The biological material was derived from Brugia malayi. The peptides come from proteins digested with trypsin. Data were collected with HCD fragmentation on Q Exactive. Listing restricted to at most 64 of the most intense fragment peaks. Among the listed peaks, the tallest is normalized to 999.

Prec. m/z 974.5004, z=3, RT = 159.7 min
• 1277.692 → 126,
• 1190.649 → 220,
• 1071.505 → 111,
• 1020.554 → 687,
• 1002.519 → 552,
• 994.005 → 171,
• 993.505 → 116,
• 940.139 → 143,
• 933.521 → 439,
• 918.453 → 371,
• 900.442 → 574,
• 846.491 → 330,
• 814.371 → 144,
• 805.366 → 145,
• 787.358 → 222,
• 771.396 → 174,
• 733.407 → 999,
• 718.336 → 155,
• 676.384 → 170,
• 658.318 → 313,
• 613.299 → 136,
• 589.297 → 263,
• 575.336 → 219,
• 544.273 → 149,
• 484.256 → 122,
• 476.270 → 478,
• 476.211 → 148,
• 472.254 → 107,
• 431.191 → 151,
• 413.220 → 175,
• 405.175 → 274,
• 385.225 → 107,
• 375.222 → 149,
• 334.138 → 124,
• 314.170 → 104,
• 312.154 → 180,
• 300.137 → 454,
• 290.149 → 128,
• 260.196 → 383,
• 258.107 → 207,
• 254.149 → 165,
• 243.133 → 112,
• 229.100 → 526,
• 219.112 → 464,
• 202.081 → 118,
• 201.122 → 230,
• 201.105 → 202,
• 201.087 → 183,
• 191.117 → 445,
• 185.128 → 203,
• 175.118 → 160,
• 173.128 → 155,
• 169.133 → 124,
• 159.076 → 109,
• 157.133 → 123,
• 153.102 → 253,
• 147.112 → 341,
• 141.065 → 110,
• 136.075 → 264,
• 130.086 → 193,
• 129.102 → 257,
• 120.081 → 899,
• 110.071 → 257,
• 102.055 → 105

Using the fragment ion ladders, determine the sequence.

Converting the precursor at m/z 974.5004 (3+) to neutral mass gives 2920.479 Da.

y series, read from the C-terminus, beginning at water plus a proton (19.018):
y1 147.112: +128.094 = K
y2 260.196: +113.084 = L/I
y3 375.222: +115.026 = D
y4 476.270: +101.048 = T
y5 575.336: +99.066 = V
y6 676.384: +101.048 = T
y7 733.407: +57.023 = G
y8 846.491: +113.084 = L/I
y9 933.521: +87.030 = S
y10 1020.554: +87.033 = S
y12 1190.649: +170.095 = a gap (could be A + V, or G + L/I, in either order)
y13 1277.692: +87.043 = S
The gap from the last y ion to the whole peptide (MH+) is 1643.79, which corresponds to a gap, left open

b ladder from the N-terminus, baseline proton = 1.007:
b2 219.112: +218.105 = a gap (could be A + F, in either order)
b3 290.149: +71.037 = A
b4 405.175: +115.026 = D
b5 476.211: +71.036 = A
b6 589.297: +113.086 = L/I
b7 718.336: +129.039 = E
b8 805.366: +87.030 = S
b9 918.453: +113.087 = L/I

The complement of y 1277.692 lies 726.35 from b 918.453: a gap, left open

Together the steps give [218.105 Da]ADALESL[726.35 Da]S[170.095 Da]SSLGTVTDLK, with each open stretch written as its mass. L is written for L/I.

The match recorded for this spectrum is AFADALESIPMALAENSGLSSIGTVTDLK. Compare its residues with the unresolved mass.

Gap 218.105 -> AF (218.106)
Gap 726.35 -> PMALAEN (726.337)
Gap 170.095 -> GL (170.106)
Calculated mass 2920.474 Da; observed 2920.479 Da.

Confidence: 0.99
Interpreted peaks:
mz,ion
147.112,y1
260.196,y2
375.222,y3
476.270,y4
575.336,y5
676.384,y6
733.407,y7
846.491,y8
933.521,y9
1020.554,y10
1190.649,y12
1277.692,y13
1002.519,y20++
219.112,b2
290.149,b3
405.175,b4
476.211,b5
589.297,b6
718.336,b7
805.366,b8
918.453,b9
129.102,y1-H2O
130.086,y1-NH3
993.505,y20-H2O++
994.005,y20-NH3++
787.358,b8-H2O
900.442,b9-H2O
191.117,a2
141.065,internal-GT-H2O
157.133,internal-AL-CO
159.076,internal-GT
173.128,internal-SI-CO
185.128,internal-AL
201.087,internal-AE
201.105,internal-PM-CO
201.122,internal-SI
202.081,internal-NS
229.100,internal-PM
243.133,internal-LE
258.107,internal-ADA
300.137,internal-PMA
314.170,internal-ALE
334.138,internal-FAD
413.220,internal-IPMA
484.256,internal-PMALA
613.299,internal-PMALAE
102.055,imm(E)
120.081,imm(F)